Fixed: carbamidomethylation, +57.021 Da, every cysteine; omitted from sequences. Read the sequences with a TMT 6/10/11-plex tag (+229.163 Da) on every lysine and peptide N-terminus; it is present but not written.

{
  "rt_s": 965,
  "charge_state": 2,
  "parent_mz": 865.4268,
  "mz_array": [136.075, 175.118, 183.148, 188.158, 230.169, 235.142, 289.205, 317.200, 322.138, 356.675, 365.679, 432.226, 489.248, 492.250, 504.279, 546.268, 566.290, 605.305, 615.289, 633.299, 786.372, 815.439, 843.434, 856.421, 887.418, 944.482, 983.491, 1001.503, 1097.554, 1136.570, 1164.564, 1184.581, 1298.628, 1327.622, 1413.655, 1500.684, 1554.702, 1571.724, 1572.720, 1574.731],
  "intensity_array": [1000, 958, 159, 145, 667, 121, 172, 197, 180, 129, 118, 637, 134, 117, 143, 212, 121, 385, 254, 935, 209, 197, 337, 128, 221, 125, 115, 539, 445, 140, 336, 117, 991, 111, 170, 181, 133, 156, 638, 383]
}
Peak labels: [(175.12, "y1 +R"), (566.29, "y4 +YVE"), (786.37, "y6 +GY"), (887.42, "y7 +T"), (1097.55, "y9 +PI"), (1184.58, "y10 +S"), (1298.63, "y12 +GG"), (1413.66, "y13 +D"), (317.20, "b1 +S"), (432.23, "b2 +D"), (489.25, "b3 +G"), (546.27, "b4 +G"), (633.30, "b5 +S"), (843.43, "b7 +PI"), (944.48, "b8 +T"), (1001.50, "b9 +G"), (1164.56, "b10 +Y"), (1327.62, "b11 +Y"), (615.29, "b5-H2O"), (983.49, "b9-H2O"), (289.21, "a1"), (605.31, "a5"), (815.44, "a7"), (1136.57, "a10"), (856.42, "prec-H2O++"), (322.14, "internal-TGY"), (136.08, "imm(Y)"), (230.17, "cleaved tag")]
Interpretation: SDGGSPITGYYVER [0.99]
Modifications: only the fixed ones
Calculated monoisotopic mass: 1728.8522 Da
Precursor error: -7.6 ppm
Backbone bonds with an ion: 11 of 13
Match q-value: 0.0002
Order taken from the database: P6-I7, V12-E13

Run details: They suggest casein labelled with tandem mass tags (TMT) and measured in four runs, possibly as a method or standard test. Protein cleavage by trypsin. Note that fragmentation was by HCD.